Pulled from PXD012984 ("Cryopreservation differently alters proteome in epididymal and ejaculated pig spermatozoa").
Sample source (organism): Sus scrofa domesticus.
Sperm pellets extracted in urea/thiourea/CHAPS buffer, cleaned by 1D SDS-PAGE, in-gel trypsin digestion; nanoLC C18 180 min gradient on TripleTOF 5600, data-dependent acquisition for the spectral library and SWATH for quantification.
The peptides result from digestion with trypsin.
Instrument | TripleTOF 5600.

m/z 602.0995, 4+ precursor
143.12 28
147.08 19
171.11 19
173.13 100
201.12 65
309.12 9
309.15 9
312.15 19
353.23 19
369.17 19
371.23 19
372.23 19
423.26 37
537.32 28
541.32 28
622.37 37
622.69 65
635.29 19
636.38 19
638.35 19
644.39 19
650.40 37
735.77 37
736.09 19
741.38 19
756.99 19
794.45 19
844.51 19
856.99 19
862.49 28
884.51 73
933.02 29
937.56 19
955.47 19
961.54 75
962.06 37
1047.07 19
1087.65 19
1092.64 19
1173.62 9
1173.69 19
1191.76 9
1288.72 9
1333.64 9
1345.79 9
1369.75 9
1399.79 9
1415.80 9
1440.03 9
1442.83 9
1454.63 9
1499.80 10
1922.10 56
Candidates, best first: {"TVLGIGPGPVDLIDKVTGHLKLY": "strong, 90%"}
Modifications: none | Calculated monoisotopic mass: 2404.3730 Da | Matched intensity: 43% | Residues whose order the peaks leave open: T1-V2, L3-G4, G8-I13, D14-L20, K21-Y23
Assigned peaks:
a2 173.13
b2 201.12
b4-H2O 353.23
b4 371.23
y3 423.26
y17^3 622.37
y21^3 735.77
y16^2 884.51
y17^2 933.02
y18^2 961.54
y10 1173.69
y18 1922.10